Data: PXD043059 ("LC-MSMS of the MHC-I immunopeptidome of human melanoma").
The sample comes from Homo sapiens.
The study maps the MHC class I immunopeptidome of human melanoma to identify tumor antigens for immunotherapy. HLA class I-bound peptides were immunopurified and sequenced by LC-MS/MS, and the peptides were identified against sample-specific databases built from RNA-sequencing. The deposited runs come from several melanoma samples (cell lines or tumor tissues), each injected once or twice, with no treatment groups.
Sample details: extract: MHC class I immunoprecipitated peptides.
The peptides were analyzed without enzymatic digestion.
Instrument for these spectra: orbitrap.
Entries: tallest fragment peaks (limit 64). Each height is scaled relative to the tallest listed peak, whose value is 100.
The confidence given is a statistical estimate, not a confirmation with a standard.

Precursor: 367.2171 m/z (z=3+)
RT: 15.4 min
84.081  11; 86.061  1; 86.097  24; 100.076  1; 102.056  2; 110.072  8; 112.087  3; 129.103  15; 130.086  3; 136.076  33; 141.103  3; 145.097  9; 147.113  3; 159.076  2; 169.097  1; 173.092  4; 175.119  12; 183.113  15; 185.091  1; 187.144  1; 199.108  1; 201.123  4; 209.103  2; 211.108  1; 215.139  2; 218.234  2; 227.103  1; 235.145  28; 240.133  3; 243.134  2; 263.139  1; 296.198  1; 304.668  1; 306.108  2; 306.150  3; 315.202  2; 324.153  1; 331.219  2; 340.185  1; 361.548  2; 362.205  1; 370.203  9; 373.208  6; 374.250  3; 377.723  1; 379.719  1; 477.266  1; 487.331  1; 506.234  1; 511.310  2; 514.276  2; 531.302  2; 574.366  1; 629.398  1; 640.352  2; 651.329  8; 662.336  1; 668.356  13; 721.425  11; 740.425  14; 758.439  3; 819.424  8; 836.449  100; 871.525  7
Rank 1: EVIEKKPEK (0.98)
Monoisotopic mass: 1098.6285 Da
Cleavages seen: 5 of 8
Measured neutral mass: 1098.629 Da
Residues the ladder does not order: E1-V2, P7-E8
Fragment assignments:
| m/z | ion |
|---|---|
| 147.113 | y1 |
| 373.208 | y3 |
| 629.398 | y5 |
| 315.202 | y5^2 |
| 758.439 | y6 |
| 379.719 | y6^2 |
| 871.525 | y7 |
| 477.266 | b8^2 |
| 129.103 | y1-H2O |
| 130.086 | y1-NH3 |
| 740.425 | y6-H2O |
| 211.108 | b2-H2O |
| 102.056 | a1 |
| 201.123 | a2 |
| 84.081 | immonium K-NH3 |
| 86.097 | immonium L/I |